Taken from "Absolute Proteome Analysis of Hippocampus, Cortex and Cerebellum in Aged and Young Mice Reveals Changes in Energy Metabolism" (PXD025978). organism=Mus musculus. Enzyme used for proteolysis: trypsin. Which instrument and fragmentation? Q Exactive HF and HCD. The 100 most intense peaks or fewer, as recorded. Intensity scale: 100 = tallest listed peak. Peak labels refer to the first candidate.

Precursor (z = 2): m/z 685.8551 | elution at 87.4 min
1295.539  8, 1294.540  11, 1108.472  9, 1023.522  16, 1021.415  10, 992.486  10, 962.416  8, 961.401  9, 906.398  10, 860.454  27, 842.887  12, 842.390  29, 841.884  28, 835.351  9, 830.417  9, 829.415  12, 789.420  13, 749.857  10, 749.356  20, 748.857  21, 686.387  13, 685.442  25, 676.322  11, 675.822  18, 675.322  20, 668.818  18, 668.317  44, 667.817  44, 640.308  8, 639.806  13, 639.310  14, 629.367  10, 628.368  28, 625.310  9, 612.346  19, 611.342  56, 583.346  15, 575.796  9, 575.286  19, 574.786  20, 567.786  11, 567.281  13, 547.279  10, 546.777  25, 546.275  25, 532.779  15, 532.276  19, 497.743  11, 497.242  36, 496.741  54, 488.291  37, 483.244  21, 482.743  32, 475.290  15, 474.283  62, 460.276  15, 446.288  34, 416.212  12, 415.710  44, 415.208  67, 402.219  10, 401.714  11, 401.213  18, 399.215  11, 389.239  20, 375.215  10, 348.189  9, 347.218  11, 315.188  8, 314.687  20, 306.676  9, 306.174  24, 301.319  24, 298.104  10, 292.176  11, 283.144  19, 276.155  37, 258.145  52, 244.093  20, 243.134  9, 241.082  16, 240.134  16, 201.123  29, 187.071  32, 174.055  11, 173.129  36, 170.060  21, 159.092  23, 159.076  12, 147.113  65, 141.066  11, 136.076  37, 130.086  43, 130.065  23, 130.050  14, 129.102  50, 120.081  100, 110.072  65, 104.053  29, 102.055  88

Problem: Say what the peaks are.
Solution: y1 147.113, y4 488.291, y7 789.420, y8 860.454, y9 1023.522, b2 201.123, b3 348.189, y1-H2O 129.102, y1-NH3 130.086, a2 173.129, imm(E) 102.055, imm(M) 104.053, imm(F) 120.081, imm(Y) 136.076

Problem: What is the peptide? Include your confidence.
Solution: SLFYAEATPMLK (very high)

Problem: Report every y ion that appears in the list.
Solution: y1, y4, y7, y8 and y9.